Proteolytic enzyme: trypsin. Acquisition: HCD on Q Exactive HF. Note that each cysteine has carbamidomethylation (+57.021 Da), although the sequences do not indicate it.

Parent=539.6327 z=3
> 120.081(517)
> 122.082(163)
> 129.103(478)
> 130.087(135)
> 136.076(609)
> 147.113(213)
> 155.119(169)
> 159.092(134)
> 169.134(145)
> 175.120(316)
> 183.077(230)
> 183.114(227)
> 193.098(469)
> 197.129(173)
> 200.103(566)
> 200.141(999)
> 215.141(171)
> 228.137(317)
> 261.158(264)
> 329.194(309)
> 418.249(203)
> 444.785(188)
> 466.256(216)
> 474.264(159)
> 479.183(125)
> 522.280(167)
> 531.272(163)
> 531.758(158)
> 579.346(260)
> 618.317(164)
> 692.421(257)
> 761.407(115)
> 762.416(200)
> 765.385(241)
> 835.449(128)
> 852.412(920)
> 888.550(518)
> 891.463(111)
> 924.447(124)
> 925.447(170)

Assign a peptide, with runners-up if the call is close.
  AQAQLGCPVIIHPGR [99%]

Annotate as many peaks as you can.
y1 at 175.12, b2-17 at 183.08, b2 at 200.10, y3 at 329.19, y4 at 466.26, y5 at 579.35, y6 at 692.42, y8 at 888.55, b9 at 925.45

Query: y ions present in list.
y1, y3, y4, y5, y6 and y8.

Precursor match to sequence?
Calculation gives m/z 539.6278, hence an error of +9.0 ppm.

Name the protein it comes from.
N-acetyltaurine hydrolase (PTER, Q96BW5), residues 190 to 204.

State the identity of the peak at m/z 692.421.
The peak at m/z 692.421 belongs to y6, i.e. the last 6 residues (IIHPGR), charge 1+.